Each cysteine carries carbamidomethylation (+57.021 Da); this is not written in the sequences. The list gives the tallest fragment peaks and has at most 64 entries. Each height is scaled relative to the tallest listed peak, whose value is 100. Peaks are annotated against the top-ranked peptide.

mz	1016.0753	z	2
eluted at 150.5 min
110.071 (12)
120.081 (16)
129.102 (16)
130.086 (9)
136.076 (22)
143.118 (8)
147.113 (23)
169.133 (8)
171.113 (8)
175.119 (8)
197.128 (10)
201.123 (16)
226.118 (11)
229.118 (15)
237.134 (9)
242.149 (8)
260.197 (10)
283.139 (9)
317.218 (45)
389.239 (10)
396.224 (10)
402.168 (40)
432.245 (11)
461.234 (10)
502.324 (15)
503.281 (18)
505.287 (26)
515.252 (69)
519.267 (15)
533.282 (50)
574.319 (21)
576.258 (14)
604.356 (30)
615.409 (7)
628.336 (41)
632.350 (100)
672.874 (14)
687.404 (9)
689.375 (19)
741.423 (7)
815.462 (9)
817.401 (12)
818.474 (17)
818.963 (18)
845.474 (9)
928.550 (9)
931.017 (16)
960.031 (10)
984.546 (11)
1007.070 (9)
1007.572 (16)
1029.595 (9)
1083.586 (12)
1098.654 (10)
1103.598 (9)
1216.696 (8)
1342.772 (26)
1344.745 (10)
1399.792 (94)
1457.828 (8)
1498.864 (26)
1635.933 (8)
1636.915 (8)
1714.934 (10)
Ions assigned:
147.113  y1
260.197  y2
317.218  y3
432.245  y4
503.281  y5
574.319  y6
687.404  y7
815.462  y8
928.550  y9
1098.654  y11
1342.772  y13
1399.792  y14
1498.864  y15
1635.933  y16
931.017  y18 2+
171.113  b2
396.224  b4
533.282  b5
632.350  b6
689.375  b7
1103.598  b11
1344.745  b13
672.874  b13 2+
1457.828  b14
1714.934  b17
129.102  y1-H2O
130.086  y1-NH3
741.423  y15-NH3 2+
143.118  a2
505.287  a5
604.356  a6
1007.070  p-H2O 2+
226.118  int. PQ
237.134  int. HV
242.149  int. LQ
283.139  int. GPQ
519.267  int. PQHVG
110.071  immonium H
120.081  immonium F
1007.572  p-H2O 2+ isotope
Best match: LGPQHVGPFGLLQLAADGIK
Confidence: 0.99
Mods: none
Elemental formula: C94H151N25O25
Calculated monoisotopic mass: 2030.1313 Da
Precursor error: +2.3 ppm
Explained intensity: 66%
Cleavages seen: 15 of 19
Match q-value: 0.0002
Precursor neutral mass: 2030.136 Da
Order not fixed by the main ion series: L1-G2, P3-Q4, P8-F9, G10-L11

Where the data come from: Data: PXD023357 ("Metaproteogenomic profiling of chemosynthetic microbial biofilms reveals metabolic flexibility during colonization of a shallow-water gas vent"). Proteins were subjected to digestion with trypsin.